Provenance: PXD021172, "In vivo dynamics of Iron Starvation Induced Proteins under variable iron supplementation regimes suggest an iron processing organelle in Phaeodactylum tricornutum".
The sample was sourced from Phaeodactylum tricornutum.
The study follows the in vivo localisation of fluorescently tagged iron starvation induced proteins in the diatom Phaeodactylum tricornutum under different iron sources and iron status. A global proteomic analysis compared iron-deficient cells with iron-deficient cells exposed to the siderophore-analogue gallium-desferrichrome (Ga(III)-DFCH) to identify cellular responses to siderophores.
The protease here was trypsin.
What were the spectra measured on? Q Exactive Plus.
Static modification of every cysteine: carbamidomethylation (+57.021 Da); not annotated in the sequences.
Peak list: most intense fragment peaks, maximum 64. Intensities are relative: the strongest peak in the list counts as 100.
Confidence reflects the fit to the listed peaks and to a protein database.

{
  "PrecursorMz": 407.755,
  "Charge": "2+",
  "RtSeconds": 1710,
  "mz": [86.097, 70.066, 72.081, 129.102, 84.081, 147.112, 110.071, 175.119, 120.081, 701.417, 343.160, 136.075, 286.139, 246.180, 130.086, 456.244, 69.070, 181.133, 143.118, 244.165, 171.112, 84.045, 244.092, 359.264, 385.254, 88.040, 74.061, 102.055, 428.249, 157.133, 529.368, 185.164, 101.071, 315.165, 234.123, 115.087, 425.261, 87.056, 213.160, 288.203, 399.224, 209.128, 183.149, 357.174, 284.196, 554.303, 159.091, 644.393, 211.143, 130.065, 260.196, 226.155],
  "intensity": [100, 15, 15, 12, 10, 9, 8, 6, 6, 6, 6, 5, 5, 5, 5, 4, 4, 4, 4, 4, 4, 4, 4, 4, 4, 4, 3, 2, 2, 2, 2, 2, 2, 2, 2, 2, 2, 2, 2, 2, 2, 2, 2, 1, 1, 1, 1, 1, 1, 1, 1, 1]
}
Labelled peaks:
72.081	imm. V
84.081	imm. K-NH3
86.097	imm. L/I
88.040	imm. D
129.102	y_1-H2O
130.086	y_1-NH3
143.118	a_2
147.112	y_1
171.112	b_2
185.164	internal VL-CO
213.160	internal VL
244.092	internal GDA
246.180	y_2
284.196	internal AVL
286.139	b_3
343.160	internal GDAV
357.174	b_4
359.264	y_3
399.224	internal DAVL
428.249	a_5
456.244	b_5
529.368	y_5
644.393	y_6
701.417	y_7
Top candidate: IGDAVLVK - near certain
Elemental formula: C37H67N9O11 | Calculated monoisotopic mass: 813.4960 Da | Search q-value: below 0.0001 | From protein: FAD-binding FR-type domain-containing protein (PTTT1_LOCUS34987, A0A8J9SAR5) | Location: 96-103 | Species: Phaeodactylum tricornutum | Neutral mass: 813.495 Da